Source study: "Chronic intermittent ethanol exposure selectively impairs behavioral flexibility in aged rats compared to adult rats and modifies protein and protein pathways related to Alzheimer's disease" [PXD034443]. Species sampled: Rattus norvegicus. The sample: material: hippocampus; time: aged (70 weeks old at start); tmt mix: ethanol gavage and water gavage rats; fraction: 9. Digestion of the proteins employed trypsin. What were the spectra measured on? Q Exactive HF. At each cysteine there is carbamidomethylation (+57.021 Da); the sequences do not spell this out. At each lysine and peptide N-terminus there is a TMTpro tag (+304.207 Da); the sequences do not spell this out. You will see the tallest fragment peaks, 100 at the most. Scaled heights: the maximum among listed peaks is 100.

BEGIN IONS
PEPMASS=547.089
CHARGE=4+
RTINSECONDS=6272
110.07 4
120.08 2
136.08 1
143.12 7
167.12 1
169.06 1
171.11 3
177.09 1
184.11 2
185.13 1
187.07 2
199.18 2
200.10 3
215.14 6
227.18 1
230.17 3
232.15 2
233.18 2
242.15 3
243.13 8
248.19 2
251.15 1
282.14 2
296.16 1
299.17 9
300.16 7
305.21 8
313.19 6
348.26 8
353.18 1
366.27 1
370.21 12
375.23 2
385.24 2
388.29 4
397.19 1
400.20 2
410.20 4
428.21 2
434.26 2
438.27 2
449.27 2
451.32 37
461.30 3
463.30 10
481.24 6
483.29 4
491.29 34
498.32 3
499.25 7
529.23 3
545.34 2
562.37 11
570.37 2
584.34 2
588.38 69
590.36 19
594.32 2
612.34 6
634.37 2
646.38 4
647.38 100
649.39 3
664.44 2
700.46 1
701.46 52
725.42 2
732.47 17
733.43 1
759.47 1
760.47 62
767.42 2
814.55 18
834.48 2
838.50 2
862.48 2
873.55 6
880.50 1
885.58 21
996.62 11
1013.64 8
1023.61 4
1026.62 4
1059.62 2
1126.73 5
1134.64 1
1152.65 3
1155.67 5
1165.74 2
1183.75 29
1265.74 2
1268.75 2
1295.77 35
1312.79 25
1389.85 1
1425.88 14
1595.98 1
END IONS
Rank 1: WVGILEGLQAILHK
Certainty: 0.99
Other candidates: none
Mods: only the fixed ones
Cleavages seen: 13 of 13
Precursor neutral mass: 2184.327 Da
Peaks accounted for: 110.07 immonium H, 143.12 internal-GI-CO, 169.06 internal-EG-H2O, 171.11 internal-GI, 185.13 internal-AI, 187.07 internal-EG, 199.18 internal-IL-CO, 200.10 internal-QA, 215.14 internal-LE-CO, 227.18 internal-IL, 242.15 internal-LQ, 243.13 internal-LE, 251.15 internal-LH, 282.14 internal-LEG-H2O, 299.17 internal-GLQ, 300.16 internal-LEG, 305.21 tag ion, 313.19 internal-LQA, 370.21 internal-GLQA, 428.21 internal-EGLQ, 438.27 y(9)^3, 451.32 y(1), 463.30 a(1), 491.29 b(1), 562.37 a(2), 570.37 y(2)-H2O, 588.38 y(2), 590.36 b(2), 647.38 b(3), 701.46 y(3), 732.47 a(4), 760.47 b(4), 814.55 y(4), 873.55 b(5), 885.58 y(5), 996.62 y(6)-NH3, 1013.64 y(6), 1059.62 b(7), 1126.73 y(7), 1183.75 y(8), 1295.77 y(9)-NH3, 1312.79 y(9), 1425.88 y(10), 1595.98 y(12)